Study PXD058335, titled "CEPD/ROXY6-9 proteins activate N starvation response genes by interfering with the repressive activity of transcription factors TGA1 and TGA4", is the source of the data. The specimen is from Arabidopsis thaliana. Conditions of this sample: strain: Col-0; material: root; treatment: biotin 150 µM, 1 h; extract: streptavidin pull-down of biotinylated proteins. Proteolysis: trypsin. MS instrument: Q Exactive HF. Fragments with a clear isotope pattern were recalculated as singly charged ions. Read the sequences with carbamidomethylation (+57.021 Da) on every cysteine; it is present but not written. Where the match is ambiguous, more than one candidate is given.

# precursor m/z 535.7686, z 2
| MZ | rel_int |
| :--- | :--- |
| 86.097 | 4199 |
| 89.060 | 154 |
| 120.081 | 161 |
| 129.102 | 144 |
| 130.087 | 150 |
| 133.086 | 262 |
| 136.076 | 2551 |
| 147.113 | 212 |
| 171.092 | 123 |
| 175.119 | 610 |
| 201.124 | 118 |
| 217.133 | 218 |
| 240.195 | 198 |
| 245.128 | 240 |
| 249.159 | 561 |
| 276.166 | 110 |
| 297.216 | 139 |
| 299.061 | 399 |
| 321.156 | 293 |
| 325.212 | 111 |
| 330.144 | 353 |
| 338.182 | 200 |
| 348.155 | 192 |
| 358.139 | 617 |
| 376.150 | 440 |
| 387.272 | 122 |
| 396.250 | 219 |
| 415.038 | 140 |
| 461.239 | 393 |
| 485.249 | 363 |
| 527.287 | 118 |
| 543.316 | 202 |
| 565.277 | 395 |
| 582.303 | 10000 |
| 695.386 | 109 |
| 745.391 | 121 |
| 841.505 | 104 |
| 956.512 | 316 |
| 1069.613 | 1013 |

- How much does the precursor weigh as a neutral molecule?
  It comes to 1069.523 Da, via (m/z − 1.00728) × 2.

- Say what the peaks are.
  175.119 = y1 +R, 338.182 = y2 +Y, 485.249 = y3 +F, 582.303 = y4 +P, 695.386 = y5 +I, 376.150 = b3 +[Gln->pyro-Glu]-QTY, 321.156 = y2-NH3, 565.277 = y4-NH3, 358.139 = b3-H2O, 348.155 = a3, 217.133 = int. PF-CO, 245.128 = int. PF, 86.097 = imm(L/I), 120.081 = imm(F), 136.076 = imm(Y)

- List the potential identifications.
  #1 [Gln->pyro-Glu]-QTYIPFYR	confident

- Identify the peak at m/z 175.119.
  m/z 175.119 is labelled y1, which refers to the last residue (R), charge 1+.

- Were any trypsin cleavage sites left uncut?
  Zero.